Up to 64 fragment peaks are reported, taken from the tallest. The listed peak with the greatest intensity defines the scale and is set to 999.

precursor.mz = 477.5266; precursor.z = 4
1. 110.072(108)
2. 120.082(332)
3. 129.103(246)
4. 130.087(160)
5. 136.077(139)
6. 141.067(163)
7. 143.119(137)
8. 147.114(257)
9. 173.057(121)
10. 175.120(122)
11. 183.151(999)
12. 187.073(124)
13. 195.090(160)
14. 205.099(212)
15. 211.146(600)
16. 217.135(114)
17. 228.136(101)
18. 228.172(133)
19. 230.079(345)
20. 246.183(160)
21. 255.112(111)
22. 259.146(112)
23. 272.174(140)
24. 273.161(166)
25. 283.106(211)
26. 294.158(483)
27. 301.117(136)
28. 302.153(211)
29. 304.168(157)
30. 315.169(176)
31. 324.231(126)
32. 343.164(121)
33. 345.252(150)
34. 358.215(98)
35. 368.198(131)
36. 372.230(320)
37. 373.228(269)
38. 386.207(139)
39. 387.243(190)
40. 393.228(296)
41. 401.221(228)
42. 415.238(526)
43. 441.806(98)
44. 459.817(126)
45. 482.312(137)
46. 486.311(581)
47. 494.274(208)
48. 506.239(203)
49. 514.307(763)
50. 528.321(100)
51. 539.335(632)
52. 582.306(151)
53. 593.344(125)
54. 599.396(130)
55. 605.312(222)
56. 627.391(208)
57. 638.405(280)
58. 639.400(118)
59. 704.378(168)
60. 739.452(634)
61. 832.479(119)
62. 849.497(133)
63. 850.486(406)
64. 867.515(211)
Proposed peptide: FGVPIIADGGIQTVGHVVK (high)
Modifications: none | Monoisotopic mass: 1906.0676 Da | Explained intensity: 55% | From protein: Inosine-5'-monophosphate dehydrogenase 1 (IMPDH1, P20839) | Taxon: Homo sapiens | Residues whose order the peaks leave open: F1-G2, A7-I11
Fragment assignments: 514.307 is b5+; 739.452 is y7+; 539.335 is y5+; 486.311 is a5+; 294.158 is internal VGH; 850.486 is y8-NH3+; 230.079 is internal DGG; 120.082 is imm F; 393.228 is internal VGHV; 638.405 is y6+; 373.228 is a4+; 147.114 is y1+; 129.103 is y1-H2O+; 401.221 is b4+; 205.099 is b2+; 867.515 is y8+; 627.391 is b6+; 130.087 is y1-NH3+; 246.183 is y2+; 304.168 is b3+; 345.252 is y3+; 386.207 is internal QTVG; 482.312 is y4+; 301.117 is internal ADGG; 849.497 is y8-H2O+; 228.172 is y2-H2O+; 599.396 is a6+; 324.231 is internal PII; 343.164 is internal DGGI; 110.072 is imm H; 228.136 is internal GGI

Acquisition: Biological source: Homo sapiens. The peptides come from proteins digested with trypsin. MS/MS fragmentation: HCD.